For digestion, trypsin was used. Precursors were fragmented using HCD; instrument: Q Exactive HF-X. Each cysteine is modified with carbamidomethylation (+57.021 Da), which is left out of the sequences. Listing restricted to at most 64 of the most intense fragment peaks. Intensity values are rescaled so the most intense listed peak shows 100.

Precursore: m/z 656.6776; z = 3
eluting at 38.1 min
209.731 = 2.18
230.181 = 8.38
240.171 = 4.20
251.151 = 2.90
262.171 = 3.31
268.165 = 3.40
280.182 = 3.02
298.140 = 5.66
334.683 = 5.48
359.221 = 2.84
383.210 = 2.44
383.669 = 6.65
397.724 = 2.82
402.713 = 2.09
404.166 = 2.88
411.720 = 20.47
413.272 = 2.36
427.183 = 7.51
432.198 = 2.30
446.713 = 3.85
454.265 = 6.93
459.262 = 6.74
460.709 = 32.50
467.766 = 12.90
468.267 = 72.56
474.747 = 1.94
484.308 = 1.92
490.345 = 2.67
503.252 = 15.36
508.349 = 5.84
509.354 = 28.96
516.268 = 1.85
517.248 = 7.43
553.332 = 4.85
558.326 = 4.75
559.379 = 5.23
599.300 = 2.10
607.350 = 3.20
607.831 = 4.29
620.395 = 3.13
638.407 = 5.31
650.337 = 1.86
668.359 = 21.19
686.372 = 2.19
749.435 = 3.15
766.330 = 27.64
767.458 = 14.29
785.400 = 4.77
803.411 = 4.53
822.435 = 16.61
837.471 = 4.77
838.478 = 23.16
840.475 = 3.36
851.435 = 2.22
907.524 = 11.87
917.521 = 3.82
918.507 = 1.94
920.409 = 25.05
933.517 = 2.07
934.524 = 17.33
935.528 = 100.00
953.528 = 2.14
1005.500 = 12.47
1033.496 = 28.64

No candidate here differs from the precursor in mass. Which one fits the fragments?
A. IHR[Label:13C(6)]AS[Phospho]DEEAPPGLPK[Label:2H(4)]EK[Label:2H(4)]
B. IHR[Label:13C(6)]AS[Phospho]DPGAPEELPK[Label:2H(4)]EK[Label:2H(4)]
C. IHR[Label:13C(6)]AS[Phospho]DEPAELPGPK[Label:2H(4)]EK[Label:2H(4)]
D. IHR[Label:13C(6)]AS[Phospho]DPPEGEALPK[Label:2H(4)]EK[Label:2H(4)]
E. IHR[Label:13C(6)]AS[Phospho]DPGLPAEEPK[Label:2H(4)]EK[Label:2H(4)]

Answer: E

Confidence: high, 99%
What each peak is: PK[Label:2H(4)] internal at 230.18, b2 at 251.15, y2-H2O at 262.17, PGL internal at 268.17, y2 at 280.18, PAE internal at 298.14, b6-H3PO4++ at 334.68, EPK[Label:2H(4)] internal at 359.22, b7-H3PO4++ at 383.21, b6++ at 383.67, b8-H3PO4++ at 411.72, b3 at 413.27, PAEE internal at 427.18, b7++ at 432.20, y8-H2O++ at 459.26, b8++ at 460.71, y8++ at 468.27, b4 at 484.31, y4 at 509.35, b9++ at 517.25, b5-H3PO4 at 553.33, y5-H2O at 620.40, y5 at 638.41, b6-H3PO4 at 668.36, y6-H2O at 749.44, b6 at 766.33, b8-H3PO4 at 822.44, y7 at 838.48, y8-H2O at 917.52, y8-NH3 at 918.51, b8 at 920.41, y8 at 935.53, a9 at 1005.50, b9 at 1033.50